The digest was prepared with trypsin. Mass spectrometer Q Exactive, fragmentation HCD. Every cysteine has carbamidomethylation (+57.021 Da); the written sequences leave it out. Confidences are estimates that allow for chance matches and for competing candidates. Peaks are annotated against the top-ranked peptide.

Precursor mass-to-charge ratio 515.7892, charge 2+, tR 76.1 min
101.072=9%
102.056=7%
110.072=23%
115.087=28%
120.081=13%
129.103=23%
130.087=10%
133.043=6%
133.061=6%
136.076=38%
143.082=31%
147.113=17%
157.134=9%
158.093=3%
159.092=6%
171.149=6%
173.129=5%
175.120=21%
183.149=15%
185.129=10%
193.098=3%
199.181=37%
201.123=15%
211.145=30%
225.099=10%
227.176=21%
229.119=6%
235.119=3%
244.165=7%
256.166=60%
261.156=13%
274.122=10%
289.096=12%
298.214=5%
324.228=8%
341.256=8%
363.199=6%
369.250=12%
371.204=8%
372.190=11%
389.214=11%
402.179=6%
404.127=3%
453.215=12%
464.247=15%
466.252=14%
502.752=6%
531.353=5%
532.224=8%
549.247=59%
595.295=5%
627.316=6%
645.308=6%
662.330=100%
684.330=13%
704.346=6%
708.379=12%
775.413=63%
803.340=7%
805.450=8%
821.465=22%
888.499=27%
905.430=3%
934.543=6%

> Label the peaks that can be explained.
662.330 y5, 775.413 y6, 256.166 b3, 549.247 y4, 199.181 internal LL-CO, 143.082 b2, 115.087 a2, 888.499 y7, 129.103 y1-H2O, 227.176 internal LL, 147.113 y1, 261.156 y2, 289.096 internal CQ, 369.250 b4, 372.190 y3-NH3, 389.214 y3, 274.122 internal LC, 185.129 internal AL, 130.087 y1-NH3, 101.072 imm(Q), 157.134 internal AL-CO, 371.204 y3-H2O, 341.256 a4, 532.224 y4-NH3, 645.308 y5-NH3, 133.043 imm(C(cam)), 402.179 internal LCQ, 298.214 internal ALL

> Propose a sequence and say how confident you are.
AALLLCQNK
Chance of being right: 0.99

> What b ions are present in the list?
b2, b3 and b4.

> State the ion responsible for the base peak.
Ion: y5. m/z: 662.330. Corresponds to the last 5 residues (LCQNK), charge 1+.

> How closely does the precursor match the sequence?
Theory gives m/z 515.7893; the error is then -0.2 ppm.

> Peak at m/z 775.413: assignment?
m/z 775.413 is due to y6, that is, the last 6 residues (LLCQNK), charge 1+.